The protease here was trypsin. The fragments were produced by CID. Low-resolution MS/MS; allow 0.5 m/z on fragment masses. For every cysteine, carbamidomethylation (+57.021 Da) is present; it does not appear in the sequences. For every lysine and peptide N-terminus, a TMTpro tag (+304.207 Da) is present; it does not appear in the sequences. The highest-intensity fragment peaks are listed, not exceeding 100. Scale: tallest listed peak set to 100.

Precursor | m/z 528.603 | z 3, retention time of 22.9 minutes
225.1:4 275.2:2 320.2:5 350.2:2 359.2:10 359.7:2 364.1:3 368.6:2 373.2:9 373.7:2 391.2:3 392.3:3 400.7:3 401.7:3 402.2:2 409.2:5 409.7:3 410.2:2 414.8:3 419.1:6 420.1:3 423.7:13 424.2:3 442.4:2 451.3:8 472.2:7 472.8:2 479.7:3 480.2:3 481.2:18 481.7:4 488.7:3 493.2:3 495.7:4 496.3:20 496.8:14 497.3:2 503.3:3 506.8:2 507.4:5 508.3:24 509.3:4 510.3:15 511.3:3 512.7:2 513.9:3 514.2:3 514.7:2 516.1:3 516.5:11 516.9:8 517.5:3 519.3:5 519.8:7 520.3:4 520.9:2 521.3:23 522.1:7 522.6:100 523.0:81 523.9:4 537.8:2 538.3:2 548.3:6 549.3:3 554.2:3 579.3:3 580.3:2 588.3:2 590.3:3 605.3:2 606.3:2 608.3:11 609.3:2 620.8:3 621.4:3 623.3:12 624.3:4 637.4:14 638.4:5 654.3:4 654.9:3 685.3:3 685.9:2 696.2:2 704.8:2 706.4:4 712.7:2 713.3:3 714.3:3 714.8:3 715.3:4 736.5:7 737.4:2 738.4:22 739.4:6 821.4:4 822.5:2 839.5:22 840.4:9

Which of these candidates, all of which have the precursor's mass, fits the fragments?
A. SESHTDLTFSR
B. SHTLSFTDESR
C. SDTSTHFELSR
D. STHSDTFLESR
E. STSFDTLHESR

Answer: A
Series b and y, matched ions: 15 for A, 2 for B, 5 for C, 4 for D and 4 for E.

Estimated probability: 99%
Fragment matches:
* 522.6 = prec-18(3+)
* 521.3 = b2
* 738.4 = y6
* 839.5 = y7
* 481.2 = b6(2+)
* 510.3 = y4
* 423.7 = b5(2+)
* 623.3 = y5
* 608.3 = b3
* 373.2 = b4(2+)
* 840.4 = y7 13C
* 522.1 = b2 13C
* 739.4 = y6 13C
* 409.2 = y3
* 624.3 = y5 13C
* 590.3 = b3-18
* 391.2 = y3-18
* 511.3 = y4 13C
* 609.3 = b3 13C